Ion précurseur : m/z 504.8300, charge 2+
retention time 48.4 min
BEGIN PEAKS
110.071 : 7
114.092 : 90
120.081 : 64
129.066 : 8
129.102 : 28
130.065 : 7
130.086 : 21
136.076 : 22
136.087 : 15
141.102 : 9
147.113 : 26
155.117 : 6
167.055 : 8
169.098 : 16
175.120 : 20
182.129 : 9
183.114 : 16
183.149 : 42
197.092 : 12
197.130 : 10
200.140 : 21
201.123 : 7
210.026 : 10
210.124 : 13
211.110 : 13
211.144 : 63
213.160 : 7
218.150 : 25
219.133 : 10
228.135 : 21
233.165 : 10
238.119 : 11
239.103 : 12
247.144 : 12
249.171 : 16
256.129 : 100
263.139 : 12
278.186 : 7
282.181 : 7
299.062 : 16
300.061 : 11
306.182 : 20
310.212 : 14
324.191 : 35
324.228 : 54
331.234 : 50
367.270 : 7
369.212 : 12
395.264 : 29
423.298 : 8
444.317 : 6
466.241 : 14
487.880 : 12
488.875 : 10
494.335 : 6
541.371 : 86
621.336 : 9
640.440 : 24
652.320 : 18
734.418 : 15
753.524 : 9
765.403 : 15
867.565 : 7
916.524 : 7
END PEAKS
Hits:
  [Acetyl]-VNIVPILAK (confidence 0.45)
  [Acetyl]-VNIVPLIAK (confidence 0.45)
Leucine and isoleucine cannot be told apart here.
Measured neutral mass: 1007.645 Da
Annotated peaks (top candidate): 256.129: b(2); 114.092: a(1); 541.371: y(5); 324.228: int. PIL; 331.234: y(3); 395.264: int. PILA; 129.102: y(1)-H2O; 147.113: y(1); 218.150: y(2); 640.440: y(6); 200.140: y(2)-H2O; 228.135: a(2); 130.086: y(1)-NH3; 310.212: int. IVP; 369.212: b(3); 239.103: b(2)-NH3; 238.119: b(2)-H2O; 753.524: y(7); 423.298: int. IVPI; 201.123: y(2)-NH3; 867.565: y(8); 444.317: y(4)

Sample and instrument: The material is from Homo sapiens. Sample details: material: ejaculated spermatozoa. Protein digestion was performed with trypsin. Note that fragmentation was by HCD.